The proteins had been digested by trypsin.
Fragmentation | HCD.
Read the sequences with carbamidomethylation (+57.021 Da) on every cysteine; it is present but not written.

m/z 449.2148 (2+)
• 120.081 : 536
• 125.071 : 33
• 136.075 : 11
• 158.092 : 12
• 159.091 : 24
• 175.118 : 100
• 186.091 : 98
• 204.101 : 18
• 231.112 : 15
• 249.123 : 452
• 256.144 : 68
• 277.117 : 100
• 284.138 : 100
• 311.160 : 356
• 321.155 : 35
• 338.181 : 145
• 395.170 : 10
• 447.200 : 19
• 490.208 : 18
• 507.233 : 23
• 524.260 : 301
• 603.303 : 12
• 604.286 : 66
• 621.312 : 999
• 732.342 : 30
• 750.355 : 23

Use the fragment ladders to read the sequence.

The neutral mass of the precursor (m/z 449.2148, 2+) is 896.415 Da.

y ions in order from the C-terminus, measured from water plus a proton (19.018):
y1 175.118: +156.100 = R
y2 338.181: +163.063 = Y
y3 524.260: +186.079 = W
y4 621.312: +97.052 = P
y5 750.355: +129.043 = E
Subtract the last y ion from the whole peptide (MH+): 147.07 = F

The peptide matched here is FEPWYR; its mass is calculated as 896.418 Da.

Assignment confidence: 99%
Ion assignments:
Imm-F 120.081
Imm-Y 136.075
y1-NH3 158.092
Imm-W 159.091
y1 175.118
a2 249.123
int(PW-CO) 256.144
b2 277.117
int(PW) 284.138
y4²⁺ 311.160
y2-NH3 321.155
y2 338.181
int(PWY) 447.200
y3-NH3 507.233
y3 524.260
y4-H2O 603.303
y4-NH3 604.286
y4 621.312
y5-H2O 732.342
y5 750.355